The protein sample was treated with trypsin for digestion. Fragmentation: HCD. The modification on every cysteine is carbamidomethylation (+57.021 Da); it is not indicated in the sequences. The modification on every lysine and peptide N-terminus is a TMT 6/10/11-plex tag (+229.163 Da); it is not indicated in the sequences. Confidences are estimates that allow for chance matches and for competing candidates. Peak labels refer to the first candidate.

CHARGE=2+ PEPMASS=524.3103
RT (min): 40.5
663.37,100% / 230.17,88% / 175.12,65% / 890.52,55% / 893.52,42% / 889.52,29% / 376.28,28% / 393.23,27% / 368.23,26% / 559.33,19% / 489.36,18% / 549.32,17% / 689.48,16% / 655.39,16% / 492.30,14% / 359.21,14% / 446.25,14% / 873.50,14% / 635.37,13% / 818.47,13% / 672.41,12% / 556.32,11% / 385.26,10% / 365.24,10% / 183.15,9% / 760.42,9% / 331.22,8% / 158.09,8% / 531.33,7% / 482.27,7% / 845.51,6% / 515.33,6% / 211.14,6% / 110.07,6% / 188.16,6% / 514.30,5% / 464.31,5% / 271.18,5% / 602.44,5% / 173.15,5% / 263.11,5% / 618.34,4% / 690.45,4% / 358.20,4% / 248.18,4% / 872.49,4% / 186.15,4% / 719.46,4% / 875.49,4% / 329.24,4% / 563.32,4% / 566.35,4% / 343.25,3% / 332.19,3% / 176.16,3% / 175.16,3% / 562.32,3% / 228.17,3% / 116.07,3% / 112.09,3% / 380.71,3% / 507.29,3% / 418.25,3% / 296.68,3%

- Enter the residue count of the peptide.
  7 residues.

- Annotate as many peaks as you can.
  * 175.12 = y1 +R
* 385.26 = y3 +PL
* 556.32 = y5 +GN
* 655.39 = y6 +V
* 393.23 = b1 +Y
* 492.30 = b2 +V
* 549.32 = b3 +G
* 663.37 = b4 +N
* 760.42 = b5 +P
* 873.50 = b6 +L
* 158.09 = y1-NH3
* 271.18 = y2-NH3
* 368.23 = y3-NH3
* 482.27 = y4-NH3
* 365.24 = a1
* 464.31 = a2
* 635.37 = a4
* 845.51 = a6
* 112.09 = immonium R-NH3
* 230.17 = cleaved tag

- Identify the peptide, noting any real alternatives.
  #1 YVGNPLR (very high, 99%)

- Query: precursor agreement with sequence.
  m/z (calc) = 524.3111; error = -1.5 ppm.

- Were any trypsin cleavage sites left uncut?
  Count: 0.

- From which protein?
  Attractin-like protein 1 (ATRNL1, Q5VV63, Homo sapiens), residues 1097 to 1103 (shared; other genes: 1).

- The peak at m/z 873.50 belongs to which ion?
  The ion at m/z 873.50 is b6, corresponding to the first 6 residues (YVGNPL), charge 1+.